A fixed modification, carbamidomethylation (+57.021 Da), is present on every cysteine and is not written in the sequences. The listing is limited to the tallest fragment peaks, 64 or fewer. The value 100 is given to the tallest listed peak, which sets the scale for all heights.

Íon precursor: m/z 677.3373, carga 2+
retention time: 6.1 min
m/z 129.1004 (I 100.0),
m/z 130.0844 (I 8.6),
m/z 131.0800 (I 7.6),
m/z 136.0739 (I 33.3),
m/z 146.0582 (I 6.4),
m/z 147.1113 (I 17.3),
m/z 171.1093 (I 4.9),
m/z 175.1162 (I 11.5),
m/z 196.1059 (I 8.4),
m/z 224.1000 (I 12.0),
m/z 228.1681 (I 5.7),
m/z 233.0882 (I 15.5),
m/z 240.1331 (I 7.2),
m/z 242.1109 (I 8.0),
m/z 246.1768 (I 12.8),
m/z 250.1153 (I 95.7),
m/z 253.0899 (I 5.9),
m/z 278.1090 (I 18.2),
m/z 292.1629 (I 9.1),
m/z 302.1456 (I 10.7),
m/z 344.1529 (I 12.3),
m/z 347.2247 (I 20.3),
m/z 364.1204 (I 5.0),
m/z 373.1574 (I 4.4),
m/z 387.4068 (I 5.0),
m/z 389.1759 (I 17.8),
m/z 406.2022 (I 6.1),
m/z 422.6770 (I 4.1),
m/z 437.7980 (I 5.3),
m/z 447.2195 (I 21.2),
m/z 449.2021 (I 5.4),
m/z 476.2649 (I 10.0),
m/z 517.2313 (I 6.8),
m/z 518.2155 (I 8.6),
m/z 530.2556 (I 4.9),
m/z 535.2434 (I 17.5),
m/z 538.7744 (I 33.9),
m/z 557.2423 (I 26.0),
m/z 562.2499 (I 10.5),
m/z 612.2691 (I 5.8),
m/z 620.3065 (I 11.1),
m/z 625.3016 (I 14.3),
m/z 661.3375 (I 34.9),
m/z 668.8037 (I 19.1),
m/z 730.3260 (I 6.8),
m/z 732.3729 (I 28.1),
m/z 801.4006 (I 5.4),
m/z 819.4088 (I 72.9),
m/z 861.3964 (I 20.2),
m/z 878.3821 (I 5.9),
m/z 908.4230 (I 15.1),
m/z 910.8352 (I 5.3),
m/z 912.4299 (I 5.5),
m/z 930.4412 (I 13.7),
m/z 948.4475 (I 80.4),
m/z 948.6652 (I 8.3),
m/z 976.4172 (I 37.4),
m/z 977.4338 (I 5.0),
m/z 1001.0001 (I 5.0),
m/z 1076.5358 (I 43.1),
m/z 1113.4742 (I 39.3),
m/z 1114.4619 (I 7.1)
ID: NYKESAGQETVK
Match confidence: 99%
Modified residues: none
Elemental formula: C57H92N16O22
Theoretical neutral mass: 1352.6572 Da
Error: +2.1 ppm
Matched intensity: 66%
Backbone bonds with an ion: 10 of 11
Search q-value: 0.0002
Protein match: Proteasome subunit alpha type-7-A (PAD1, P30186)
Observed mass: 1352.660 Da
Matched peaks: 129.1004 [y1-H2O+] | 130.0844 [y1-NH3+] | 136.0739 [immonium Y] | 147.1113 [y1+] | 228.1681 [y2-H2O+] | 246.1768 [y2+] | 250.1153 [a2+] | 278.1090 [b2+] | 292.1629 [int. YK] | 344.1529 [int. SAGQ] | 347.2247 [y3+] | 389.1759 [b3-NH3+] | 406.2022 [b3+] | 476.2649 [y4+] | 517.2313 [b4-H2O+] | 518.2155 [b4-NH3+] | 530.2556 [y10-NH3++] | 535.2434 [b4+] | 538.7744 [y10++] | 620.3065 [y11++] | 661.3375 [y6+] | 732.3729 [y7+] | 801.4006 [y8-H2O+] | 819.4088 [y8+] | 878.3821 [b8+] | 930.4412 [y9-H2O+] | 948.4475 [y9+] | 1076.5358 [y10+]

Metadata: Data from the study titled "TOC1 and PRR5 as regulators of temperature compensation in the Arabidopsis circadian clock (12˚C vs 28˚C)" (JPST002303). Sampled organism(s): Arabidopsis thaliana. Proteins were proteolysed with trypsin. Tandem mass spectra were obtained on Orbitrap Exploris 480 by means of HCD fragmentation.